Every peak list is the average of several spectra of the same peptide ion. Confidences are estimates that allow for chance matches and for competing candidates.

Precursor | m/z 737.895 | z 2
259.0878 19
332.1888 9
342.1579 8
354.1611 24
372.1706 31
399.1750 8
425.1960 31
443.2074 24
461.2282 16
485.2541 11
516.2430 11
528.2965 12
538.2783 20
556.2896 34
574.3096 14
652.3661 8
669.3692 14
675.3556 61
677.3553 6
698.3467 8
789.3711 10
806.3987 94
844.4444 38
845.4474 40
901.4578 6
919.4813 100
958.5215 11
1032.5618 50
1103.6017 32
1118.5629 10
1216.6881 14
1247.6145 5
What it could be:
#1 EELALLMTLEQGK (99%)
Modified residues: none
Monoisotopic mass: 1473.7749 Da
Share of listed intensity explained: 79%
Fragment assignments:
* 259.0878 = b2
* 332.1888 = y3
* 354.1611 = b3-H2O
* 372.1706 = b3
* 425.1960 = b4-H2O
* 443.2074 = b4
* 461.2282 = y4
* 528.2965 = a5
* 538.2783 = b5-H2O
* 556.2896 = b5
* 574.3096 = y5
* 669.3692 = b6
* 675.3556 = y6
* 789.3711 = y7-NH3
* 806.3987 = y7
* 901.4578 = b8
* 919.4813 = y8
* 1032.5618 = y9
* 1103.6017 = y10
* 1216.6881 = y11

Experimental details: The sample was taken from Zea mays. Fragmentation | CID.